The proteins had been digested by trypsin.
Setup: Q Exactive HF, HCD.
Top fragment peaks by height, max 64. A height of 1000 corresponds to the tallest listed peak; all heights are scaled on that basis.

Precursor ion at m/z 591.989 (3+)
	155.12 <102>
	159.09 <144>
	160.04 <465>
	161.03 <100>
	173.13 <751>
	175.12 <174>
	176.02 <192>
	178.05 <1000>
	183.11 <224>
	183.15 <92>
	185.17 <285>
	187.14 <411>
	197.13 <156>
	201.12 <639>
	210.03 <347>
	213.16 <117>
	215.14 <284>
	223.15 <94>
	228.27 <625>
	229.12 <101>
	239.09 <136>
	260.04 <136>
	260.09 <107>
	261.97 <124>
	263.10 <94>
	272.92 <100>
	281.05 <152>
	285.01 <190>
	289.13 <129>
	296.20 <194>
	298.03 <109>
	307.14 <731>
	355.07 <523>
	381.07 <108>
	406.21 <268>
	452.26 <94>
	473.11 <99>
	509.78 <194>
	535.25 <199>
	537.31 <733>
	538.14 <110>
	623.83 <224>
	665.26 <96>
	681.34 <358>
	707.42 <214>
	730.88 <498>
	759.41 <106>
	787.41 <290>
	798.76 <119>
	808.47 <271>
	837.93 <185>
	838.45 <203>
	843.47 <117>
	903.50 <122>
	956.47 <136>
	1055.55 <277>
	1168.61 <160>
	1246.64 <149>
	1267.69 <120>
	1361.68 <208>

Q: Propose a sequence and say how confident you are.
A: VTLVDIDDRVIEVC(+57.02)K [confident]

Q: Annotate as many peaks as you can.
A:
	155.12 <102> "n/a"
	159.09 <144> "n/a"
	160.04 <465> "n/a"
	161.03 <100> "n/a"
	173.13 <751> "a2"
	175.12 <174> "n/a"
	176.02 <192> "n/a"
	178.05 <1000> "n/a"
	183.11 <224> "b2-H2O"
	183.15 <92> "n/a"
	185.17 <285> "n/a"
	187.14 <411> "n/a"
	197.13 <156> "n/a"
	201.12 <639> "b2"
	210.03 <347> "n/a"
	213.16 <117> "n/a"
	215.14 <284> "n/a"
	223.15 <94> "n/a"
	228.27 <625> "n/a"
	229.12 <101> "n/a"
	239.09 <136> "n/a"
	260.04 <136> "n/a"
	260.09 <107> "n/a"
	261.97 <124> "n/a"
	263.10 <94> "n/a"
	272.92 <100> "n/a"
	281.05 <152> "n/a"
	285.01 <190> "n/a"
	289.13 <129> "y2-H2O"
	296.20 <194> "b3-H2O"
	298.03 <109> "n/a"
	307.14 <731> "y2"
	355.07 <523> "n/a"
	381.07 <108> "n/a"
	406.21 <268> "y3"
	452.26 <94> "y7 2+"
	473.11 <99> "n/a"
	509.78 <194> "y8 2+"
	535.25 <199> "y4"
	537.31 <733> "n/a"
	538.14 <110> "n/a"
	623.83 <224> "y10 2+"
	665.26 <96> "n/a"
	681.34 <358> "y11 2+"
	707.42 <214> "n/a"
	730.88 <498> "y12 2+"
	759.41 <106> "n/a"
	787.41 <290> "y13 2+"
	798.76 <119> "n/a"
	808.47 <271> "n/a"
	837.93 <185> "y14 2+"
	838.45 <203> "n/a"
	843.47 <117> "n/a"
	903.50 <122> "y7"
	956.47 <136> "n/a"
	1055.55 <277> "n/a"
	1168.61 <160> "n/a"
	1246.64 <149> "y10"
	1267.69 <120> "n/a"
	1361.68 <208> "y11"